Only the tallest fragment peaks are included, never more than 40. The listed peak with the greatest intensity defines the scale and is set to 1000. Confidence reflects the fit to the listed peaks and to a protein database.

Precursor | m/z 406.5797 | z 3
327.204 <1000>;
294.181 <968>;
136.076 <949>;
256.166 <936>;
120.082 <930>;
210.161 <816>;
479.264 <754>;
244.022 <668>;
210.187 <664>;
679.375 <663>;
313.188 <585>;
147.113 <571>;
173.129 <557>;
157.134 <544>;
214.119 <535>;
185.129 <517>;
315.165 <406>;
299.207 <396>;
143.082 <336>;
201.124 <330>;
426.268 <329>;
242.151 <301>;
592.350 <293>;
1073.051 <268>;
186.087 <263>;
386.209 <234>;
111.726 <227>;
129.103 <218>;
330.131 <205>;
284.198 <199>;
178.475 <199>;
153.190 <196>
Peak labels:
- y1 +K, 147.113
- y2 +F, 294.181
- y4 +NA, 479.264
- y5 +I, 592.350
- y6 +S, 679.375
- b2 +LA, 185.129
- b3 +A, 256.166
- b4 +A, 327.204
- b5 +V, 426.268
- y1-H2O, 129.103
- a2, 157.134
- a4, 299.207
- int(AA), 143.082
- int(LS-CO), 173.129
- int(NA), 186.087
- int(LS), 201.124
- int(AAA), 214.119
- int(AAV), 242.151
- int(AVL), 284.198
- int(AAAV), 313.188
- int(SIN), 315.165
- imm(F), 120.082
Proposed peptide: LAAAVLSINAFK - 99%
Precursor error: -0.6 ppm
Protein match: Chorismate synthase (aroC, P31104)
Organism: Bacillus subtilis
Observed mass: 1216.717 Da
Residues the ladder does not order: L1-A2, N9-A10

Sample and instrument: This one is from Bacillus subtilis subsp. subtilis str. 168. Conditions of this sample: strain: 168. For digestion, trypsin was used. Run on Q Exactive.